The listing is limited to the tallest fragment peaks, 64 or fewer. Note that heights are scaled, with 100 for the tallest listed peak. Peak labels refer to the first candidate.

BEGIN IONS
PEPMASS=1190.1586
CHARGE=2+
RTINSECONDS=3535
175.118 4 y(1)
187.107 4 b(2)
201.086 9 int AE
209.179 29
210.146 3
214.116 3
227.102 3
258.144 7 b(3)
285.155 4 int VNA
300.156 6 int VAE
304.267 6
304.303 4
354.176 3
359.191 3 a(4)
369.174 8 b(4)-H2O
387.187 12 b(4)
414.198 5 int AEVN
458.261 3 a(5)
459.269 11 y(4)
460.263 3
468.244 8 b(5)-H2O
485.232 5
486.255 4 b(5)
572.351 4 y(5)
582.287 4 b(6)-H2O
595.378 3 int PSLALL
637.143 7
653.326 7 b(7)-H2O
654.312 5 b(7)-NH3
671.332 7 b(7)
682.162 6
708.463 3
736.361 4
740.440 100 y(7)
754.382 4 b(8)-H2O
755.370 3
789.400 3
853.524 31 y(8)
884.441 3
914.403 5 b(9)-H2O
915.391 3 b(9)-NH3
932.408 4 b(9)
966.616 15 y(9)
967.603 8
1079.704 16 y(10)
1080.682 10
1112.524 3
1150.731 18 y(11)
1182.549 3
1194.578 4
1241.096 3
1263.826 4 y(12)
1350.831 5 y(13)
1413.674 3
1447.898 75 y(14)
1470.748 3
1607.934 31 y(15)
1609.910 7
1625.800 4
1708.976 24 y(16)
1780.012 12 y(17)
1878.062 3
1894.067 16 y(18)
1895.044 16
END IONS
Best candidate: SVAEVNATC[Carbamidomethyl]PSLALLLPALGNLR (0.99)
Monoisotopic mass: 2378.2992 Da
Precursor error: +1.5 ppm
Bonds covered: 18 of 22
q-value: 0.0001
Protein: Histidine--tRNA ligase, cytoplasmic (TGGT1_280600, S7W2N3)
Residues: 385-407
Observed mass: 2378.303 Da
Order not fixed by the main ion series: S1-V2, P17-A18, G20-L22

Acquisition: Organism: Toxoplasma gondii GT1. Experimental condition: material: tachyzoites. For digestion, trypsin was used. The mass spectrometer was Q Exactive.